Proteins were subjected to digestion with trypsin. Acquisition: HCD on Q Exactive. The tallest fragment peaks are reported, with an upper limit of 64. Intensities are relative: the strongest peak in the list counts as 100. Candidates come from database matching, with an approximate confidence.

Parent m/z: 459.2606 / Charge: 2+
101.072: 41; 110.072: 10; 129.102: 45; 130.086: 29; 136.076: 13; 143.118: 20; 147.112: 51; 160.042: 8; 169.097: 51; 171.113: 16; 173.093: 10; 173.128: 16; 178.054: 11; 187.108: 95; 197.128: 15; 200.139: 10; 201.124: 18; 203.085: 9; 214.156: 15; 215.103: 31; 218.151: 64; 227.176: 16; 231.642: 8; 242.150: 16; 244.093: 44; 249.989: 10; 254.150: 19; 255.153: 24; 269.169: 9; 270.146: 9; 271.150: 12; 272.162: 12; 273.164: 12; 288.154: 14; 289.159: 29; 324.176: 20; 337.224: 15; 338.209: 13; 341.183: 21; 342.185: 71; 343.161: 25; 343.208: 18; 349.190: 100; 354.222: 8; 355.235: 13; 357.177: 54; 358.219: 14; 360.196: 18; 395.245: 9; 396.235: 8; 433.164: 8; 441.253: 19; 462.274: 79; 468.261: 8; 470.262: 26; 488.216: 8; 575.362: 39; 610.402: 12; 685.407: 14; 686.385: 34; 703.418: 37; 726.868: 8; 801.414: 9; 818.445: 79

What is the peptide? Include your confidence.
VDQIIMAK 99%

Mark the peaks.
101.072 Q immonium; 129.102 y1-H2O; 130.086 y1-NH3; 147.112 y1; 187.108 a2; 200.139 y2-H2O; 201.124 y2-NH3; 203.085 internal MA; 214.156 internal QI-CO; 215.103 b2; 218.151 y2; 227.176 internal II; 231.642 y4^2; 242.150 internal QI; 244.093 internal DQ; 343.161 b3; 349.190 y3; 355.235 internal QII; 357.177 internal DQI; 358.219 internal IIM; 462.274 y4; 470.262 internal DQII; 575.362 y5; 686.385 y6-NH3; 703.418 y6; 801.414 y7-NH3; 818.445 y7

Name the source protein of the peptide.
T-complex protein 1 subunit theta (CCT8, P50990), residues 521 to 528.

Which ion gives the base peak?
m/z 349.190 is labelled y3, which refers to the last 3 residues (MAK), charge 1+.

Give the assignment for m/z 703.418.
m/z 703.418 = y6; the last 6 residues (QIIMAK), charge 1+.

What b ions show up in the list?
b2 and b3.